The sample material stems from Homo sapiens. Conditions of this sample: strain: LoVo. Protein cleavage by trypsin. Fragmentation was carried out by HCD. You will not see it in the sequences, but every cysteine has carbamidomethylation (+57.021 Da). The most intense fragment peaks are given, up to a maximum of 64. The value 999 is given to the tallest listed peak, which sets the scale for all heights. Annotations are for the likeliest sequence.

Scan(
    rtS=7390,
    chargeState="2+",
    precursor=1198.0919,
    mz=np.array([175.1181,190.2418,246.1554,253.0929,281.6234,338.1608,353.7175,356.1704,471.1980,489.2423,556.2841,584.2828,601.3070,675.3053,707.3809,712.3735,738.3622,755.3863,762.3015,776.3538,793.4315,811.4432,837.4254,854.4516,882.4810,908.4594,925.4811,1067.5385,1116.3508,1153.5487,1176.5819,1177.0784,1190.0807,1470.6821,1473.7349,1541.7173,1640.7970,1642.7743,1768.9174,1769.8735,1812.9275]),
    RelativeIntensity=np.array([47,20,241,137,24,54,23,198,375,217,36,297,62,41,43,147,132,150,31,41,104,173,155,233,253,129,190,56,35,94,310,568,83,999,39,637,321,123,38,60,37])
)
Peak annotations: 175.1181: y1 +R, 246.1554: y2 +A, 489.2423: y4 +QD, 675.3053: y6 +AD, 776.3538: y7 +T, 1153.5487: y10 +YTL, 1470.6821: y13 +PGY, 1541.7173: y14 +A, 1640.7970: y15 +V, 356.1704: b3 +AFH, 471.1980: b4 +D, 584.2828: b5 +L, 755.3863: b6 +K(+43.01), 854.4516: b7 +V, 925.4811: b8 +A, 338.1608: b3-H2O, 738.3622: b6-NH3, 837.4254: b7-NH3, 908.4594: b8-NH3, 556.2841: a5, 253.0929: internal HD
Likeliest peptide: AFHDLK(+43.01)VAPGYYTLTADQDAR 90%; else (+43.01)-AFHDLKVAPGYYTLTADQDAR 10%
Modifications: carbamylation on K6
Bond coverage: 12 of 20
From protein: Integrin beta-4 (ITGB4, P16144)
Position in protein: 910-930
Neutral mass: 2394.169 Da
Order taken from the database: A1-H3, P9-Y11, Y12-L14, A16-D17, Q18-D19